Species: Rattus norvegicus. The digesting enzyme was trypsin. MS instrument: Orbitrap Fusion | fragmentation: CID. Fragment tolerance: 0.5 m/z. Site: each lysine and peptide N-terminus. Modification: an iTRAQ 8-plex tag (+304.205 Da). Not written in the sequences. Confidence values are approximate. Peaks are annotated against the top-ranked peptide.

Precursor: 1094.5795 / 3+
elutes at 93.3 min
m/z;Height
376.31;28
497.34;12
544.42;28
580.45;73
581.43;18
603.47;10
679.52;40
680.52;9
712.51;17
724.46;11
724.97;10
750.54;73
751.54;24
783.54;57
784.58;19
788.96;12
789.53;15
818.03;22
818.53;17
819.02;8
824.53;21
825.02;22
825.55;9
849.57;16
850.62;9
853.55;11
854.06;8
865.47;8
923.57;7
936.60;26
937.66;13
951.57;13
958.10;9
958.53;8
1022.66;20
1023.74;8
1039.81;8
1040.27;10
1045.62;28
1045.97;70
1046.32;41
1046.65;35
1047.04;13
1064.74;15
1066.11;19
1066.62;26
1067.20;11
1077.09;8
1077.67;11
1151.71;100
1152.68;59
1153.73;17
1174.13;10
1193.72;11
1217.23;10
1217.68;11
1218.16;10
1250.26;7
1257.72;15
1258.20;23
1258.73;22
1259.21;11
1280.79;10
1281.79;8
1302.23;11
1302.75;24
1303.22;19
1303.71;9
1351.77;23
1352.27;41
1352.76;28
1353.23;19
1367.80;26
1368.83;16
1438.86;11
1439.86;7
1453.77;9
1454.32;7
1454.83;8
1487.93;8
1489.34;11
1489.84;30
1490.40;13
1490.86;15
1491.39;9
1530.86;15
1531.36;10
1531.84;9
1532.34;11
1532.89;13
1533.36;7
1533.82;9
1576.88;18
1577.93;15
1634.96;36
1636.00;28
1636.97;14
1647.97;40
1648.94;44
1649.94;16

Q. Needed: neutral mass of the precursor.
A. It comes to 3280.717 Da, via (m/z − 1.00728) × 3.

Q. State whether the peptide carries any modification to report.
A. Negative.

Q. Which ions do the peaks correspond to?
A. y2+ 580.45, y3+ 679.52, y4+ 750.54, y5+ 849.57, y6+ 936.60, y7+ 1064.74, y8+ 1193.72, y9+ 1280.79, y10+ 1367.80, y11+ 1438.86, y13+ 1634.96, y13++ 818.03, y14++ 853.55, y18++ 1066.11, y22++ 1250.26, y27++ 1453.77, b1+ 376.31, b3+ 544.42, b5+ 712.51, b6+ 783.54, b8+ 951.57, b9+ 1022.66, b10+ 1151.71, b14+ 1576.88, b14++ 788.96, b15+ 1647.97, b15++ 824.53, b18++ 958.10, b23++ 1217.23, b25++ 1302.23, b26++ 1351.77, y7-H2O+ 1046.65, b24-H2O++ 1257.72, a8+ 923.57, y2+ isotope 581.43, y3+ isotope 680.52, y4+ isotope 751.54, b6+ isotope 784.58, y5+ isotope 850.62, y6+ isotope 937.66, b9+ isotope 1023.74, b10+ isotope 1152.68, y9+ isotope 1281.79, y10+ isotope 1368.83, y11+ isotope 1439.86, b14+ isotope 1577.93, y13+ isotope 1636.00, b15+ isotope 1648.94

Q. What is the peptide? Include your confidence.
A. APAPAAPAAEPQAEAPVASSEQSVAVKE
Posterior probability: 99%
Not ruled out: none found

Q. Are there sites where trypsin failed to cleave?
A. missed=1; after K27.

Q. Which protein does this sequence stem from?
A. Brain acid soluble protein 1 (Basp1, Q05175), residues 193 to 220.

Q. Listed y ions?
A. y2, y3, y4, y5, y6, y7, y8, y9, y10, y11, y13, y14, y18, y22 and y27.

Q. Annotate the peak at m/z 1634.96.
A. For m/z 1634.96, the assignment is y13+: the last 13 residues (PVASSEQSVAVKE), charge 1+.